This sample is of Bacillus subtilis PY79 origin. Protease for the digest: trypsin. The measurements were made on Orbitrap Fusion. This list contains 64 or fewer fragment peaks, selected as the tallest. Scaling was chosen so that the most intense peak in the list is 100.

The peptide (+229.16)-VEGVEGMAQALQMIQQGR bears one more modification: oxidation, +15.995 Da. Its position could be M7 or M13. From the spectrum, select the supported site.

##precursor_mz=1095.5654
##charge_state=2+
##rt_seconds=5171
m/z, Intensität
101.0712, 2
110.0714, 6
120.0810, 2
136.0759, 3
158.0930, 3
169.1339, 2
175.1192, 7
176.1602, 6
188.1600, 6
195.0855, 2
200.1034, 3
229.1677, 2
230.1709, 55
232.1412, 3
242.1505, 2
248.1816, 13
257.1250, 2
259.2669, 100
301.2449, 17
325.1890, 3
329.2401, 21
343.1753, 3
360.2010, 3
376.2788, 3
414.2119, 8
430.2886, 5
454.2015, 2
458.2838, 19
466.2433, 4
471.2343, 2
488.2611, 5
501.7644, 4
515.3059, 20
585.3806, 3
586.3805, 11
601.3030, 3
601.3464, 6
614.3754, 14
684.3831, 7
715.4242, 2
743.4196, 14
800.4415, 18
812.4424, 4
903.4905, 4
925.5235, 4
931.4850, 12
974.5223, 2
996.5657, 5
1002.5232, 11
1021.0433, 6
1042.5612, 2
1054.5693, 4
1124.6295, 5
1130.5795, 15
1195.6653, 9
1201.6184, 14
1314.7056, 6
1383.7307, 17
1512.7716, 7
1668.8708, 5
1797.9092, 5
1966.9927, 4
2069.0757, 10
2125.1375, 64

M13 is the site: (+229.16)-VEGVEGMAQALQM(+15.99)IQQGR. Judged by b7 at 931.4850, b9 at 1130.5795 and b10 at 1201.6184, the fit is to M13 and not to M7.

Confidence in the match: firm, 99%
Marked peaks: 175.1192: y1, 232.1412: y2, 360.2010: y3, 488.2611: y4, 601.3464: y5, 329.2401: b1, 458.2838: b2, 515.3059: b3, 614.3754: b4, 743.4196: b5, 800.4415: b6, 931.4850: b7, 1002.5232: b8, 1130.5795: b9, 1201.6184: b10, 1314.7056: b11, 158.0930: y1-NH3, 343.1753: y3-NH3, 471.2343: y4-NH3, 684.3831: y6-CH4SO, 812.4424: y7-CH4SO, 925.5235: y8-CH4SO, 996.5657: y9-CH4SO, 1124.6295: y10-CH4SO, 1195.6653: y11-CH4SO, 1383.7307: y13-CH4SO, 1512.7716: y14-CH4SO, 1668.8708: y16-CH4SO, 1797.9092: y17-CH4SO, 301.2449: a1, 430.2886: a2, 586.3805: a4, 715.4242: a5, 903.4905: a7, 974.5223: a8, 101.0712: imm Q, 230.1709: tag ion